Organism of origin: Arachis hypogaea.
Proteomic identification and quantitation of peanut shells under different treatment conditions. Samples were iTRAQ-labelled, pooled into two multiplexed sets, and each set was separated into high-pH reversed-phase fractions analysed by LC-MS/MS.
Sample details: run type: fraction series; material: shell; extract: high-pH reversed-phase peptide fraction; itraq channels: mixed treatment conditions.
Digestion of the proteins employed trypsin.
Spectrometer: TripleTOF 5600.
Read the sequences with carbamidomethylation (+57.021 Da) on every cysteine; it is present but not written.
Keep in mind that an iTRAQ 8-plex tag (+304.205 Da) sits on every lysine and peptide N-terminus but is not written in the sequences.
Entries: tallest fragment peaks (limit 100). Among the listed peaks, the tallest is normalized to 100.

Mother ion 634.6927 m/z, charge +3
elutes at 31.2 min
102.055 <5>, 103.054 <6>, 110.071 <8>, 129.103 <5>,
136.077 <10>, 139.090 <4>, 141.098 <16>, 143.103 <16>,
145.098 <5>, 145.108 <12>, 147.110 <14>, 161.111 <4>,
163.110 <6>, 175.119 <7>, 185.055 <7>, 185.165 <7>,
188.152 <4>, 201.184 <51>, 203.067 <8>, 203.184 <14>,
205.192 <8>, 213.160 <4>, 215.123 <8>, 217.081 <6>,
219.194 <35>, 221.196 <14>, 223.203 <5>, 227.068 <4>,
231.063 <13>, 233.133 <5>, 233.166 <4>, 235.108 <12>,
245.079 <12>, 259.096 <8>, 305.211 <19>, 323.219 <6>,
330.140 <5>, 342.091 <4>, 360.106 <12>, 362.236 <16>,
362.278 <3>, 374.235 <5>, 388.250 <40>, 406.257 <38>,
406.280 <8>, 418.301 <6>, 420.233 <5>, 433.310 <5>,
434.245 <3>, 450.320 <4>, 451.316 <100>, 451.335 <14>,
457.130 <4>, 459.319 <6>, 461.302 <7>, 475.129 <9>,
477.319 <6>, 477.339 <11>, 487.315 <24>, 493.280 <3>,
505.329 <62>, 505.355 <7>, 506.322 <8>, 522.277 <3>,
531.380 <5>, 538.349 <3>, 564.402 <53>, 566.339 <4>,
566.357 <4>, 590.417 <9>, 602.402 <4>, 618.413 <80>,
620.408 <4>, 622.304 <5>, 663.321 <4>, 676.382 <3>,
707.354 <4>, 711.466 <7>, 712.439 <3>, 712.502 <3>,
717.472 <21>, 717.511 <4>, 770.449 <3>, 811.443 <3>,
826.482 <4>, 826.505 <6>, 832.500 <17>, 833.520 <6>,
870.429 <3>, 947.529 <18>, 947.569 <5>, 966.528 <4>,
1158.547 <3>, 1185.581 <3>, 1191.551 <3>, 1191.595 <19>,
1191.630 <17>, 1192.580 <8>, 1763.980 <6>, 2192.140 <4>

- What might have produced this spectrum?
  TVLVDN(+0.98)EDFLK (99%)

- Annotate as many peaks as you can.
  y1: 451.316
b3: 618.413
b2: 505.329
y2: 564.402
b1: 406.257
b2-18: 487.315
b4: 717.472
intact tag: 305.211
b8: 1191.595
b6: 947.529
b5: 832.500
a2: 477.339
a3: 590.417
internal-DN(+0.98)ED: 475.129
internal-VL-28: 185.165
y3: 711.466
y4: 826.505
imm. E: 102.055
internal-VL: 213.160
y7: 1185.581

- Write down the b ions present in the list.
  b1, b2, b3, b4, b5, b6 and b8.

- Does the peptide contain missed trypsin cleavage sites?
  No missed cleavages.

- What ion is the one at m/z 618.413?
  Ion b3 is the peak at m/z 618.413: the first 3 residues (TVL), charge 1+.

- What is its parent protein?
  Lactoylglutathione lyase (Ahy_A04g021207, A0A445DJL0), residues 274 to 284 (other genes whose proteins hold it: 2).